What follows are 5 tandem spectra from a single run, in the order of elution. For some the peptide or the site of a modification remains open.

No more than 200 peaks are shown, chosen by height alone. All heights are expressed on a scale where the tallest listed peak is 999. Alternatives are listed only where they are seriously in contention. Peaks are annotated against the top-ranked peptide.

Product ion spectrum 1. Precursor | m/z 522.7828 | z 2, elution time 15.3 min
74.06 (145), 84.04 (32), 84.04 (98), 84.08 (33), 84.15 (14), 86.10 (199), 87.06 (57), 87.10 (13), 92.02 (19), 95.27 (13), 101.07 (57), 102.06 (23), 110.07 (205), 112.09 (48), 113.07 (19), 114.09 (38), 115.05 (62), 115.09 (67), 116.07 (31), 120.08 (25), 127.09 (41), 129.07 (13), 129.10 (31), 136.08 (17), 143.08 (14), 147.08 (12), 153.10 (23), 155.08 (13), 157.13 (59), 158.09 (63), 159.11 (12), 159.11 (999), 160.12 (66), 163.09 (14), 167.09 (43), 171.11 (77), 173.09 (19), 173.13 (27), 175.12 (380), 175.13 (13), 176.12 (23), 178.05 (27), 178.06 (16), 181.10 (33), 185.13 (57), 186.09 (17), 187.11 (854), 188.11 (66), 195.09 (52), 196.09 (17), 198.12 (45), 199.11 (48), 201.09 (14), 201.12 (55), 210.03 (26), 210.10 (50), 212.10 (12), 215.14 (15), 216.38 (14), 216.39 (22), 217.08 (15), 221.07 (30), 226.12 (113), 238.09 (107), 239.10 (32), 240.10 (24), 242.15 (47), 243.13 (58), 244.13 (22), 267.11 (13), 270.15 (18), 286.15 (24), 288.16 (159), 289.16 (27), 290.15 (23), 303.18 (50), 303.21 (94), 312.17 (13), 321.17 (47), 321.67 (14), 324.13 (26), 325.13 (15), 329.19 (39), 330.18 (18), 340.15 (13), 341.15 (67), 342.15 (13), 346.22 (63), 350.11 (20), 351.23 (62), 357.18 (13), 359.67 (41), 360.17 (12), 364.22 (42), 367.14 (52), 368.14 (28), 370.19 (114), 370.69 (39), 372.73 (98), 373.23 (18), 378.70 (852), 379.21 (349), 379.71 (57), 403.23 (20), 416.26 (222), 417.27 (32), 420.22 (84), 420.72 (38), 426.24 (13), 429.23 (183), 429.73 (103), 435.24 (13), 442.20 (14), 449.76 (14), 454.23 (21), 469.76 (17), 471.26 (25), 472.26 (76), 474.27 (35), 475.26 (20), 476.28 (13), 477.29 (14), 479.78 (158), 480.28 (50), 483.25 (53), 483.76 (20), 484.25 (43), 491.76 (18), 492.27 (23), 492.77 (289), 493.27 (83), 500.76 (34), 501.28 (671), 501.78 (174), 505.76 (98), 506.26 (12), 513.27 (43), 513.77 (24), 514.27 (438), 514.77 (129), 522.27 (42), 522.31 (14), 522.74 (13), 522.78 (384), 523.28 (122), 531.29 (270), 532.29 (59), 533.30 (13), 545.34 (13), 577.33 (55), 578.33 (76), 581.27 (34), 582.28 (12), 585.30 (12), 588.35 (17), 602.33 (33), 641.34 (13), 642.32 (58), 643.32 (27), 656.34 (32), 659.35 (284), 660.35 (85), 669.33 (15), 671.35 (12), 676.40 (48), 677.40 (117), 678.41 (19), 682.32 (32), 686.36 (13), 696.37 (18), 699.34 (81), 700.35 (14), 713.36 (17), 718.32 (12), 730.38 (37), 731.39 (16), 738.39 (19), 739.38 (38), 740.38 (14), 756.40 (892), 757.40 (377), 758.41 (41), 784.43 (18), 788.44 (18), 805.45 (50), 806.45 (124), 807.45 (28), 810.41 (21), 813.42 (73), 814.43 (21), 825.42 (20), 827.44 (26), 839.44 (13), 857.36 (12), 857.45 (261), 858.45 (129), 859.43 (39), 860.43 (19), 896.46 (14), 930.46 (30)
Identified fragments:
- 175.12: y1 +R
- 303.18: y2 +Q
- 416.26: y3 +I
- 531.29: y4 +D
- 659.35: y5 +Q
- 330.18: y5(2+)
- 756.40: y6 +P
- 378.70: y6(2+)
- 857.45: y7 +T
- 429.23: y7(2+)
- 187.11: b2 +SV
- 288.16: b3 +T
- 158.09: y1-17
- 286.15: y2-17
- 641.34: y5-18
- 642.32: y5-17
- 321.17: y5-18(2+)
- 738.39: y6-18
- 739.38: y6-17
- 370.19: y6-17(2+)
- 839.44: y7-18
- 420.22: y7-18(2+)
- 469.76: y8-18(2+)
- 270.15: b3-18
- 159.11: a2
- 171.11: TP-28 internal
- 173.13: VT-28 internal
- 181.10: TP-18 internal
- 198.12: PQ-28 internal
- 199.11: TP internal
- 201.12: VT internal
- 226.12: PQ internal
- 242.15: IQ internal
- 341.15: PQD internal
- 357.18: QDI internal
- 426.24: VTPQ internal
- 442.20: TPQD internal
- 74.06: Imm-T
- 84.04: Imm-Q-17
- 86.10: Imm-L/I
- 101.07: Imm-Q
- 112.09: Imm-R-17
- 87.10: Imm-L/I 13C
- 160.12: a2 13C
- 176.12: y1 13C
- 188.11: b2 13C
- 289.16: b3 13C
- 321.67: y5-18(2+) 13C
- 342.15: PQD internal 13C
- 370.69: y6-17(2+) 13C
- 379.21: y6(2+) 13C
- 379.71: y6(2+) 13C2
- 417.27: y3 13C
- 420.72: y7-18(2+) 13C
- 429.73: y7(2+) 13C
- 532.29: y4 13C
- 533.30: y4 13C2
- 643.32: y5-17 13C
- 660.35: y5 13C
- 740.38: y6-17 13C
- 757.40: y6 13C
- 758.41: y6 13C2
- 858.45: y7 13C
Best candidate: SVTPQDIQR as its M+1 isotope
Certainty: secure, 99%
Monoisotopic mass: 1042.5407 Da; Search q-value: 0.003; Protein: Putative Zn-dependent peptidase, M16 family (NITINOP_1393, A0A0S4KSW6); Taxon: Candidatus Nitrospira

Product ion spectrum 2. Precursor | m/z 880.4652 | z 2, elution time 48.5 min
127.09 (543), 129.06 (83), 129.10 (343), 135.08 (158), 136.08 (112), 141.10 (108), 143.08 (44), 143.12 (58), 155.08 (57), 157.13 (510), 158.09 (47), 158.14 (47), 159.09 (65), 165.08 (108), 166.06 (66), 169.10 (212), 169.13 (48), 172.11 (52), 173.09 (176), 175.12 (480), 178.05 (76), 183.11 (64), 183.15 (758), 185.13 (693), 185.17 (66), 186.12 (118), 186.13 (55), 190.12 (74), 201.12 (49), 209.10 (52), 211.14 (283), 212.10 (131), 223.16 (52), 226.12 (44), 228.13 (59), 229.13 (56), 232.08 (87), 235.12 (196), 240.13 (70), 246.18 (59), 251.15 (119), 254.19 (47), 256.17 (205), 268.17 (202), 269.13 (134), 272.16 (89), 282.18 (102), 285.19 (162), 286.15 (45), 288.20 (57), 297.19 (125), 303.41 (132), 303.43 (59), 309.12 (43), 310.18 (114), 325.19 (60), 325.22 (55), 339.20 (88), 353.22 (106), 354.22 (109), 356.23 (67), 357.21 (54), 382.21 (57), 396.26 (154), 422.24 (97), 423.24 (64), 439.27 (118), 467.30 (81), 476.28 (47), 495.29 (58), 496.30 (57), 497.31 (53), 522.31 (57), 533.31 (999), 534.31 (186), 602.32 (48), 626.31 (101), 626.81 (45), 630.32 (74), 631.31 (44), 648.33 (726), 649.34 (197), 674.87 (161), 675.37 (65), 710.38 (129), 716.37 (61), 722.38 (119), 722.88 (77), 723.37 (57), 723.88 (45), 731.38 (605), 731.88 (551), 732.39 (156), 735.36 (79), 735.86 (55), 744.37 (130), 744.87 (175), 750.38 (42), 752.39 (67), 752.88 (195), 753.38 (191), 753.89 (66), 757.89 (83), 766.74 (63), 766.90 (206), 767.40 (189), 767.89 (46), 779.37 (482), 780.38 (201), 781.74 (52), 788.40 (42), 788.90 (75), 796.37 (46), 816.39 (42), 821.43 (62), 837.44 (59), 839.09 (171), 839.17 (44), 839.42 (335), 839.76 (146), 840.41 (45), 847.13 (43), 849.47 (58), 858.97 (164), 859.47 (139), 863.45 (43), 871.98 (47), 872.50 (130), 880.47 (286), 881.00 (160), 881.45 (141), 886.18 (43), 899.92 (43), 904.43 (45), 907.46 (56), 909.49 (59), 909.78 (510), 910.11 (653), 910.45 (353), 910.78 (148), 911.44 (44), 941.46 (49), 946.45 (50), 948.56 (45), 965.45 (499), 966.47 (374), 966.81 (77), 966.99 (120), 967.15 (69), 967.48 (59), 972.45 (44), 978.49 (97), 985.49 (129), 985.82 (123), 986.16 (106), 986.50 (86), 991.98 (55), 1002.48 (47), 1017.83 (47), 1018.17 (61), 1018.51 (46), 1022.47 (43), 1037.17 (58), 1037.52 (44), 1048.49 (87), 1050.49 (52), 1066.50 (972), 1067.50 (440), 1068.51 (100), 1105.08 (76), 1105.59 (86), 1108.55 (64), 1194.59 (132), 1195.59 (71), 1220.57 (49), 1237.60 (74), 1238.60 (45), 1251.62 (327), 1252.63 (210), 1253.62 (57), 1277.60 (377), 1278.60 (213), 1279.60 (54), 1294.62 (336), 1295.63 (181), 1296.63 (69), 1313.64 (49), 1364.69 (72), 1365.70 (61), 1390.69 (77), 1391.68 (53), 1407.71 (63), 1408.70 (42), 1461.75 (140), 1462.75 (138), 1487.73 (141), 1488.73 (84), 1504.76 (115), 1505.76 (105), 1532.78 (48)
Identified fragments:
- 175.12: y1 +R
- 288.20: y2 +L
- 476.28: y4 +ST
- 533.31: y5 +G
- 1237.60: y10
- 1294.62: y11 +G
- 1407.71: y12 +I
- 1504.76: y13 +P
- 752.88: y13(2+)
- 788.40: y14(2+) +A
- 185.13: b2 +AI
- 256.17: b3 +A
- 353.22: b4 +P
- 158.09: y1-17
- 630.32: y6-17
- 1220.57: y10-17
- 1277.60: y11-17
- 1390.69: y12-17
- 1487.73: y13-17
- 744.37: y13-17(2+)
- 157.13: a2
- 325.22: a4
- 268.17: PIG internal
- 282.18: IAP internal
- 339.20: APIG internal
- 159.09: Imm-W
- 158.14: a2 13C
- 186.13: b2 13C
- 534.31: y5 13C
- 744.87: y13-17(2+) 13C
- 753.38: y13(2+) 13C
- 753.89: y13(2+) 13C2
- 788.90: y14(2+) 13C
- 1238.60: y10 13C
- 1278.60: y11-17 13C
- 1279.60: y11-17 13C2
- 1295.63: y11 13C
- 1391.68: y12-17 13C
- 1408.70: y12 13C
- 1488.73: y13-17 13C
- 1505.76: y13 13C
Best candidate: AIAPIGK(fo)TWM(ox)NGSTLR
Certainty: outside chance, 35%

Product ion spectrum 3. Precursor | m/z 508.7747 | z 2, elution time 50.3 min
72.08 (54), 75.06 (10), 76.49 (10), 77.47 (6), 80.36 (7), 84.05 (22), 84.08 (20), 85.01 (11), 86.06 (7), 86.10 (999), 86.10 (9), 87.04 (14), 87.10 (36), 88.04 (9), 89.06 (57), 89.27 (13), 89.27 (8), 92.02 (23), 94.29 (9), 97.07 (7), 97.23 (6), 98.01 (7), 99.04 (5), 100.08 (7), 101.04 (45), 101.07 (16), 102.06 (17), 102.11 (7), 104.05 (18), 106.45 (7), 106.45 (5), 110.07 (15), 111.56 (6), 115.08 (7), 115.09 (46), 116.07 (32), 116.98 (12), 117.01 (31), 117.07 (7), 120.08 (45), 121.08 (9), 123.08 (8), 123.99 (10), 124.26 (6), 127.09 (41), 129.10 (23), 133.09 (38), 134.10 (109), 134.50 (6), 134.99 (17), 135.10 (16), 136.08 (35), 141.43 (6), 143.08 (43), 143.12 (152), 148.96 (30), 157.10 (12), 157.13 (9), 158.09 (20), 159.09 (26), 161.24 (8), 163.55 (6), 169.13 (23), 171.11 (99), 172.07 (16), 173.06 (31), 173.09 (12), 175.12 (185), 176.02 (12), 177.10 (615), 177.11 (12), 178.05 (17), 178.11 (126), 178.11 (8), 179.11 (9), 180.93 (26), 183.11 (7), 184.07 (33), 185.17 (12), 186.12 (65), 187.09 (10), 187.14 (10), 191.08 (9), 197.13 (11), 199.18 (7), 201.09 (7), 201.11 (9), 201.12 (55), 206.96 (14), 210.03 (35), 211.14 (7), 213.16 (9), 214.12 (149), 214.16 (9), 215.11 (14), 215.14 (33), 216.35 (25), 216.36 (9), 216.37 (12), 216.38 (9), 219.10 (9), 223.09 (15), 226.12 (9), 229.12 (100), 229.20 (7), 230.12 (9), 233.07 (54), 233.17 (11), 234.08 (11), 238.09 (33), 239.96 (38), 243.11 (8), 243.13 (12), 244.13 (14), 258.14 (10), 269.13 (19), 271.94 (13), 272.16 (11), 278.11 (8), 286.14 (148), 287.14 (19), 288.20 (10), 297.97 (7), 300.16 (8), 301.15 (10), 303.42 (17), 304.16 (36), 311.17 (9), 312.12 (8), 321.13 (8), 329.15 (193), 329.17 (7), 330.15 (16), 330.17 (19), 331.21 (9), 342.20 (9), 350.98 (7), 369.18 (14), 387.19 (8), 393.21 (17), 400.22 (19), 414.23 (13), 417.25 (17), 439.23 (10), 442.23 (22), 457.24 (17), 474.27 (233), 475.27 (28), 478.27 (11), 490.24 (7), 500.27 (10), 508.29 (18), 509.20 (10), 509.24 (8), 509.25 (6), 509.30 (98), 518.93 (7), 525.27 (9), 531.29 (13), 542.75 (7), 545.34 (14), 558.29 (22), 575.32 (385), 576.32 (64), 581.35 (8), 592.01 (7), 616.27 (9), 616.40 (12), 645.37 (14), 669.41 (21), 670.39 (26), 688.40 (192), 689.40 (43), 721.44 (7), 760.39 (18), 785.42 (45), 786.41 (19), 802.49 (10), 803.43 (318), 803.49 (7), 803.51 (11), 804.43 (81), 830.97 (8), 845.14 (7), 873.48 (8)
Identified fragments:
- 175.12: y1 +R
- 304.16: y2 +E
- 417.25: y3 +L
- 474.27: y4 +G
- 575.32: y5 +T
- 688.40: y6 +L
- 803.43: y7 +D
- 101.04: b1 +(carb)-G
- 214.12: b2 +I
- 329.15: b3 +D
- 442.23: b4 +L
- 158.09: y1-17
- 287.14: y2-17
- 400.22: y3-17
- 457.24: y4-17
- 558.29: y5-17
- 670.39: y6-18
- 785.42: y7-18
- 393.21: y7-18(2+)
- 525.27: b5-18
- 186.12: a2
- 301.15: a3
- 414.23: a4
- 143.12: GL-28 internal
- 171.11: GL internal
- 187.14: LT-28 internal
- 197.13: LT-18 internal
- 201.12: ID-28 internal
- 215.14: LT internal
- 229.12: ID internal
- 243.13: LE internal
- 272.16: LTG internal
- 300.16: GLE internal
- 330.17: DLT internal
- 342.20: IDL internal
- 387.19: DLTG internal
- 84.05: Imm-E-18
- 86.10: Imm-L/I
- 88.04: Imm-D
- 102.06: Imm-E
- 87.10: Imm-L/I 13C
- 230.12: ID internal 13C
- 330.15: b3 13C
- 475.27: y4 13C
- 576.32: y5 13C
- 689.40: y6 13C
- 786.41: y7-18 13C
- 804.43: y7 13C
Best candidate: (carb)-GIDLTGLER
Certainty: probable, 85%
Monoisotopic mass: 1015.5298 Da; Precursor mass error: +4.9 ppm; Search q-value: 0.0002; Protein: Ribokinase (NITINOP_1955, A0A0S4KT27); Taxon: Candidatus Nitrospira

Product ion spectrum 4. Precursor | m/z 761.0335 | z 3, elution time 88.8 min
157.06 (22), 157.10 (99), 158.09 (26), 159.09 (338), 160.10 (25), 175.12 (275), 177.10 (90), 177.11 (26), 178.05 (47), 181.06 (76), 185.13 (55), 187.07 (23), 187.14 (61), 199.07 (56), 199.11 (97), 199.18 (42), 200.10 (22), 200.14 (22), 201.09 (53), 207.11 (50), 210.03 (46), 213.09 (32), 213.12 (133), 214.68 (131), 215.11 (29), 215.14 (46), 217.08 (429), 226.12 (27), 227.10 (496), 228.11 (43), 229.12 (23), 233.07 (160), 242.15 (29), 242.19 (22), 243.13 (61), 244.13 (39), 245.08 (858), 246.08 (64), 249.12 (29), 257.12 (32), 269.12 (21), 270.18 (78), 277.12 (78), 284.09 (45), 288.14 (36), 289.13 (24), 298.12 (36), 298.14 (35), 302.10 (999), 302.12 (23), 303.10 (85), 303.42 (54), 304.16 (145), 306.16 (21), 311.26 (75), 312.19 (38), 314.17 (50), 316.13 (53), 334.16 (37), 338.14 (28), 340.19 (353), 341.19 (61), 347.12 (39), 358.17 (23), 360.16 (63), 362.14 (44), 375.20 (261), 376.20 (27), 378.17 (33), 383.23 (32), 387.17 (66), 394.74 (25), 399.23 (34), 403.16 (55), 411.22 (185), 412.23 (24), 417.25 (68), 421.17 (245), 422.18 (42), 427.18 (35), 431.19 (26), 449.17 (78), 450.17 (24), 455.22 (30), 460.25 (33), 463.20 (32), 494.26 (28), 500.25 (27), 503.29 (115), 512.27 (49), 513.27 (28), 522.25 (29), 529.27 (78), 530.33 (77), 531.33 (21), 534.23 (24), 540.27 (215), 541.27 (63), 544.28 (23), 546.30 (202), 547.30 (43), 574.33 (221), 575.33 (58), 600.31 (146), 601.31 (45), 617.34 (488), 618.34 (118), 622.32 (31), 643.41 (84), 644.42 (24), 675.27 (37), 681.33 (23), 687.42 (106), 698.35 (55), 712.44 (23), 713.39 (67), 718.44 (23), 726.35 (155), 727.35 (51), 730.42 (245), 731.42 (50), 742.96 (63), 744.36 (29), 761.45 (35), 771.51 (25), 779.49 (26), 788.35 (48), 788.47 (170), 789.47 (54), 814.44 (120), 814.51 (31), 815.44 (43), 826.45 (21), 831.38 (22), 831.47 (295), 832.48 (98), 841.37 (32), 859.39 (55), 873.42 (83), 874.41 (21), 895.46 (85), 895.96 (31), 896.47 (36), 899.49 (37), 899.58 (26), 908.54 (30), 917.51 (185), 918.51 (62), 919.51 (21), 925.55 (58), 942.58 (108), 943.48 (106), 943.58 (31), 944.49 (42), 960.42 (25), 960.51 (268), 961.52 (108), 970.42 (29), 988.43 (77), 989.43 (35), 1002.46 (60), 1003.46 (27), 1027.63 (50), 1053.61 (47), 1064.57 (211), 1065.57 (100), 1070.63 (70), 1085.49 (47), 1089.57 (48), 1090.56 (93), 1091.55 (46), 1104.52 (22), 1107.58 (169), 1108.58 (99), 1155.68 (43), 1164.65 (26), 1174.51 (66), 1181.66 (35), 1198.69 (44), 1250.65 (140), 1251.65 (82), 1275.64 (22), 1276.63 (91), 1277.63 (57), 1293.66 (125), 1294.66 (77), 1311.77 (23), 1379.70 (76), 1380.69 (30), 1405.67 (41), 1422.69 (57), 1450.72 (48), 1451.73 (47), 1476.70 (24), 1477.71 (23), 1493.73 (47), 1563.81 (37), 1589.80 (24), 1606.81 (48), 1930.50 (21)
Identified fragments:
- 175.12: y1 +R
- 304.16: y2 +E
- 375.20: y3 +A
- 546.30: y4 +K(carb)
- 617.34: y5 +A
- 730.42: y6 +L
- 831.47: y7 +T
- 960.51: y8 +E
- 1107.58: y9 +F
- 1293.66: y10 +W
- 1422.69: y11 +E
- 1493.73: y12 +A
- 1606.81: y13 +L
- 245.08: b2 +DE
- 302.10: b3 +G
- 449.17: b4 +F
- 675.27: b6 +PE
- 788.35: b7 +L
- 859.39: b8 +A
- 988.43: b9 +E
- 1174.51: b10 +W
- 158.09: y1-17
- 358.17: y3-17
- 529.27: y4-17
- 600.31: y5-17
- 713.39: y6-17
- 814.44: y7-17
- 943.48: y8-17
- 1089.57: y9-18
- 1090.56: y9-17
- 1275.64: y10-18
- 1276.63: y10-17
- 1405.67: y11-17
- 1589.80: y13-17
- 284.09: b3-18
- 841.37: b8-18
- 970.42: b9-18
- 217.08: a2
- 421.17: a4
- 831.38: a8
- 185.13: LA internal
- 187.07: EG internal
- 187.14: TL-28 internal
- 199.11: PE-28 internal
- 201.09: AE internal
- 215.14: TL internal
- 227.10: PE internal
- 243.13: EL internal
- 249.12: FE-28 internal
- 277.12: FE internal
- 288.14: EW-28 internal
- 298.12: EW-18 internal
- 306.16: WF-28 internal
- 314.17: ELA internal
- 316.13: EW internal
- 334.16: WF internal
- 340.19: PEL internal
- 360.16: FET-18 internal
- 378.17: FET internal
- 387.17: AEW internal
- 411.22: PELA internal
- 431.19: EGFP internal
- 463.20: EWF internal
- 500.25: LAEW internal
- 534.23: AEWF internal
- 540.27: PELAE internal
- 726.35: PELAEW internal
- 159.09: Imm-W
- 160.10: Imm-W 13C
- 228.11: PE internal 13C
- 246.08: b2 13C
- 303.10: b3 13C
- 341.19: PEL internal 13C
- 376.20: y3 13C
- 412.23: PELA internal 13C
- 422.18: a4 13C
- 450.17: b4 13C
- 541.27: PELAE internal 13C
- 547.30: y4 13C
- 601.31: y5-17 13C
- 618.34: y5 13C
- 727.35: PELAEW internal 13C
- 731.42: y6 13C
- 815.44: y7-17 13C
- 832.48: y7 13C
- 944.49: y8-17 13C
- 961.52: y8 13C
- 989.43: b9 13C
- 1091.55: y9-17 13C
- 1108.58: y9 13C
- 1277.63: y10-17 13C
- 1294.66: y10 13C
Best candidate: DEGFPELAEWFETLAK(carb)AER
Certainty: probable, 90%
Monoisotopic mass: 2280.0699 Da; Precursor mass error: +3.9 ppm; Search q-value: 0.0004; Protein: Rubrerythrin (rbr, A0A0S4KSY1); Taxon: Candidatus Nitrospira

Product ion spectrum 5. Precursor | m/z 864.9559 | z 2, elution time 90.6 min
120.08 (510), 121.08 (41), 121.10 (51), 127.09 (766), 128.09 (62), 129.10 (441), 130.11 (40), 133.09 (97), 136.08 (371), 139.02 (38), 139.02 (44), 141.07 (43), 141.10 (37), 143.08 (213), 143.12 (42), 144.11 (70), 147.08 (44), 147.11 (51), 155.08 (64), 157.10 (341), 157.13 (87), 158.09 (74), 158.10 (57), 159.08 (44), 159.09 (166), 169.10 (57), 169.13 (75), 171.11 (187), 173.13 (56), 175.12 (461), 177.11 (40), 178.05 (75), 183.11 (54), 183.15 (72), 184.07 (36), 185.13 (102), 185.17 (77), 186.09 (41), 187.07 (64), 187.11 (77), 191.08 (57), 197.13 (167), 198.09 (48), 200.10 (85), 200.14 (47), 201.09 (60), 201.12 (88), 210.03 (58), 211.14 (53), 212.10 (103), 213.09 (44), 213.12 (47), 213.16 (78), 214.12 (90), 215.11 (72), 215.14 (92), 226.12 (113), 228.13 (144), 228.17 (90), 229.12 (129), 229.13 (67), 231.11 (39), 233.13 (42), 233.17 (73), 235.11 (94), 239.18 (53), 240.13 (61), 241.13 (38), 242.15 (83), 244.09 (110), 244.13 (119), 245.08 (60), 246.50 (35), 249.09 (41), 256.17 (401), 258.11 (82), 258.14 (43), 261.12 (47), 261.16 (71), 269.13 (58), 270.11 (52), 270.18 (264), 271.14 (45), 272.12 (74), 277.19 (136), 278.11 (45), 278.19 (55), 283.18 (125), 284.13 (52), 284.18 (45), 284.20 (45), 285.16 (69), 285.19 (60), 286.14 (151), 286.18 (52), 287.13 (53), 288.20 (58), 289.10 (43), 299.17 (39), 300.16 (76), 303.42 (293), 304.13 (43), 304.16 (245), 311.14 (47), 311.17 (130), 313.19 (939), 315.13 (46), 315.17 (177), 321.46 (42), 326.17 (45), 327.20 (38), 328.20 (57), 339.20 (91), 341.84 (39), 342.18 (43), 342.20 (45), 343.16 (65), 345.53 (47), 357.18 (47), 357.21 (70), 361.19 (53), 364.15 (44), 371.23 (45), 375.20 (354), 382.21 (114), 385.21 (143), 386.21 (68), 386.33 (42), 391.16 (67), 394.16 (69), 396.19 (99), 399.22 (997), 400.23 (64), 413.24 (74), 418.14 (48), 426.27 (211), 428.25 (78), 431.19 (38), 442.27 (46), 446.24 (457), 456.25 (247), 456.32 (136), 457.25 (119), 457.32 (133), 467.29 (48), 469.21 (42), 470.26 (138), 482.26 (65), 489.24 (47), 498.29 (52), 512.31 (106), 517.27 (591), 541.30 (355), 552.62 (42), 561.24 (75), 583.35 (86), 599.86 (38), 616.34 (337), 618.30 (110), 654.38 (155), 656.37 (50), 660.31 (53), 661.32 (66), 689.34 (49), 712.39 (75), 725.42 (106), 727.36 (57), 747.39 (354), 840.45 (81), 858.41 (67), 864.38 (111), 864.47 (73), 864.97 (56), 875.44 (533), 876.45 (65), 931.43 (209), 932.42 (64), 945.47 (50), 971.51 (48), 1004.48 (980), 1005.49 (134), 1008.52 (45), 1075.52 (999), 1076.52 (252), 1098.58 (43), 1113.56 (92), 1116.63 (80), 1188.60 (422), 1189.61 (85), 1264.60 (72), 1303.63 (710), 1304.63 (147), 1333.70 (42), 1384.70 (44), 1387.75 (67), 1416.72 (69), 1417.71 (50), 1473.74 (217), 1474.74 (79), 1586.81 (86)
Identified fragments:
- 175.12: y1 +R
- 304.16: y2 +E
- 375.20: y3 +A
- 446.24: y4 +A
- 517.27: y5 +A
- 616.34: y6 +V
- 747.39: y7 +M
- 875.44: y8 +Q
- 1004.48: y9 +E
- 1075.52: y10 +A
- 1188.60: y11 +L
- 1303.63: y12 +D
- 1416.72: y13 +L
- 1473.74: y14 +G
- 1586.81: y15 +I
- 143.08: b1 +(carb)-V
- 256.17: b2 +I
- 313.19: b3 +G
- 426.27: b4 +L
- 541.30: b5 +D
- 654.38: b6 +L
- 725.42: b7 +A
- 1113.56: b10 +EQM
- 158.09: y1-17
- 287.13: y2-17
- 858.41: y8-17
- 228.17: a2
- 285.19: a3
- 143.12: IG-28 internal
- 157.13: LA-28 internal
- 171.11: IG internal
- 185.13: LA internal
- 201.09: AE internal
- 201.12: LD-28 internal
- 214.12: AAA internal
- 229.12: LD internal
- 242.15: VAA internal
- 258.11: EQ internal
- 272.12: AAE internal
- 284.20: IGL internal
- 286.14: GLD internal
- 300.16: DLA internal
- 342.20: LDL internal
- 343.16: AAAE internal
- 399.22: IGLD internal
- 413.24: LDLA internal
- 400.23: IGLD internal 13C
- 876.45: y8 13C
- 1005.49: y9 13C
- 1076.52: y10 13C
- 1189.61: y11 13C
- 1304.63: y12 13C
- 1474.74: y14 13C
Best candidate: (carb)-VIGLDLAEQMVAAAER
Certainty: probable, 90%
Monoisotopic mass: 1727.8876 Da; Precursor mass error: +5.6 ppm; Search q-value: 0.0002; Protein: Putative Ubiquinone/menaquinone biosynthesis methyltransferase UbiE (NITINOP_1526, A0A0S4KR78); Taxon: Candidatus Nitrospira

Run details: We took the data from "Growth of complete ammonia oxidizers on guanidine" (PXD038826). The analysed material came from Candidatus Nitrospira inopinata. The proteins were cleaved with trypsin. Instrument: Q Exactive HF, HCD.